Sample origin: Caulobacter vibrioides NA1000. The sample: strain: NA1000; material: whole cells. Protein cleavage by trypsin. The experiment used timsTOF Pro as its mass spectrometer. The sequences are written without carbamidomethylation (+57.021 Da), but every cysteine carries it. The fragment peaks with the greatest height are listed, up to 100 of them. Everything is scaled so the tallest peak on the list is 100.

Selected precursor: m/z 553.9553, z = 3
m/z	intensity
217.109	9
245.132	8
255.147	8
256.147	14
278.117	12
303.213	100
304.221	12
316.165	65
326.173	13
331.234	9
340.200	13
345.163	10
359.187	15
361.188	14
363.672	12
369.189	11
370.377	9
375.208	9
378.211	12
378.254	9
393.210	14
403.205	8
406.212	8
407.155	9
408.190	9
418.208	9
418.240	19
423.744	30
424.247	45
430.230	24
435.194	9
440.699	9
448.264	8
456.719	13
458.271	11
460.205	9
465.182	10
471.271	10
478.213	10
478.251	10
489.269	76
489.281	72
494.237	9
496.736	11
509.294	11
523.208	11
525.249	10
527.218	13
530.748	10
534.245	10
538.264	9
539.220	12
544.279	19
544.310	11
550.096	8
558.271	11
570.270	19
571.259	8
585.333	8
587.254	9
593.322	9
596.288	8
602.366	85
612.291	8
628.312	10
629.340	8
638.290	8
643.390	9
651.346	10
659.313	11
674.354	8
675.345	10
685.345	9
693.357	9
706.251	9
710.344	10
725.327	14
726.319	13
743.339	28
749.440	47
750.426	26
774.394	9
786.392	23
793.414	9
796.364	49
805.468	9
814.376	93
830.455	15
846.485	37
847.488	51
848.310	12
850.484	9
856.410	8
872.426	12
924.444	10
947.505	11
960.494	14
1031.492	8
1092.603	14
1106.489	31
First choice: KYNYSSAPFLADKR (prob. 99%)
Mods: none
Molecular formula: C76H114N20O22
Calculated monoisotopic mass: 1658.8417 Da
Mass error: +1.5 ppm
Backbone bonds with an ion: 8 of 13
Source protein: ABC transporter substrate-binding protein (CCNA_02716, A0A0H3CCW7)
Residues: 168-181
Species: Caulobacter vibrioides
Observed mass: 1658.844 Da
Order not fixed by the main ion series: K1-N3, Y4-S6, K13-R14
Assigned peaks: y(2) 303.213; y(3) 418.240; y(4) 489.281; y(5) 602.366; y(6) 749.440; y(7) 846.485; y(7)^2 423.744; b(3) 406.212; b(6) 743.339; b(7) 814.376; y(4)-H2O 471.271; y(5)-NH3 585.333; b(5)-H2O 638.290; b(6)-H2O 725.327; b(6)-NH3 726.319; b(7)-H2O 796.364; a(3) 378.211; APF internal 316.165; PFLAD internal 544.279